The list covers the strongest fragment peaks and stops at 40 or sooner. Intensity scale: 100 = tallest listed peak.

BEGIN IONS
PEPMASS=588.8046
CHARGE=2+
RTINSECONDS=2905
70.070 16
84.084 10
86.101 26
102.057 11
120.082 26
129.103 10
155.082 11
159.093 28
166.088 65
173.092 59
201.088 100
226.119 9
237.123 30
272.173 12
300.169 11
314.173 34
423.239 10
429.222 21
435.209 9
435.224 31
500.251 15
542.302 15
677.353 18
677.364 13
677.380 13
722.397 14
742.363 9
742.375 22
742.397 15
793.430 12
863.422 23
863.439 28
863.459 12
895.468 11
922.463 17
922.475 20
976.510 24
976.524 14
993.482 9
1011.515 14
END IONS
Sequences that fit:
* AELWKNPTAF 0.99
Theoretical neutral mass: 1175.5975 Da; Cleavages seen: 6 of 9; Source protein: Ubiquitin-conjugating enzyme E2 C (UBE2C, O00762); Location: 153-162; Protein's organism: Homo sapiens
Fragment annotation: 166.088: y1, 237.123: y2, 435.224: y4, 677.364: y6, 863.439: y7, 976.524: y8, 201.088: b2, 314.173: b3, 500.251: b4, 742.397: b6, 1011.515: b9, 922.475: b8-H2O, 173.092: a2, 300.169: int(LW), 429.222: int(WKN), 120.082: imm F, 159.093: imm W

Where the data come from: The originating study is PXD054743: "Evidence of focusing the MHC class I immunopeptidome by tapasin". Taxon: Homo sapiens. The analysis was done without digesting the sample with a protease. Which instrument? TripleTOF 5600.